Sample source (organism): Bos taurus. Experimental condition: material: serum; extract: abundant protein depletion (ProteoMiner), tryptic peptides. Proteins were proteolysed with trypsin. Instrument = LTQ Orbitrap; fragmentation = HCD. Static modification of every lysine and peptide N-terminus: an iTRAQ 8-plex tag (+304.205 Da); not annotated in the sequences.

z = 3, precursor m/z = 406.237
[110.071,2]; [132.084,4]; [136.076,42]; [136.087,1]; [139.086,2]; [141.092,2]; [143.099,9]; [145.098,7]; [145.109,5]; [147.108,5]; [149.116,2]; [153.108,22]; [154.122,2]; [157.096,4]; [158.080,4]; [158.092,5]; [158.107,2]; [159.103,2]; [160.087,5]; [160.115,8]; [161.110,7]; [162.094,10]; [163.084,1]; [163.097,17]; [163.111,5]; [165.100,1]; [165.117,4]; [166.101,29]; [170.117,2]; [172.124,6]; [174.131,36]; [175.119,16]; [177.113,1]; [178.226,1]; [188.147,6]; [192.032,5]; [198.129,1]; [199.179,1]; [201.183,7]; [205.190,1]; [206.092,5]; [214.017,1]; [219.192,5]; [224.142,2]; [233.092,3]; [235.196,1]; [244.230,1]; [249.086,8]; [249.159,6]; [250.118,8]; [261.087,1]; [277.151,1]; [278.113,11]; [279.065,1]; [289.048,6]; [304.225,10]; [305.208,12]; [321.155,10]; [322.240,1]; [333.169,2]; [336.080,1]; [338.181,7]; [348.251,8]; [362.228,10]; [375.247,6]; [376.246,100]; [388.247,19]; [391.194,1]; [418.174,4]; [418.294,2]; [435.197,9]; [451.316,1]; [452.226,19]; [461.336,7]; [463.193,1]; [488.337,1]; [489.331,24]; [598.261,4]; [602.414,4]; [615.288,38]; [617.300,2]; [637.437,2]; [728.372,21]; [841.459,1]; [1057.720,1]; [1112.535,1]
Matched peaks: {"immonium Y": 136.076, "y1-NH3": 158.092, "y1": 175.119, "internal YN-CO": 250.118, "internal YN": 278.113, "y2-NH3": 321.155, "y2": 338.181, "a1": 348.251, "b1": 376.246, "internal LYN": 391.194, "y3-NH3": 435.197, "y3": 452.226, "a2": 461.336, "b2": 489.331, "y4-NH3": 598.261, "b3": 602.414, "y4": 615.288, "y5": 728.372, "y6": 841.459}
Sequence: AILYNYR (confident)
Modifications: only the fixed ones
Elemental formula: C50[13C]7H89N14[15N]O14
Backbone bonds with an ion: 6 of 6
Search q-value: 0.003
From protein: Complement C3 (C3, Q2UVX4)
Protein's organism: Bos taurus
Residues the ladder does not order: none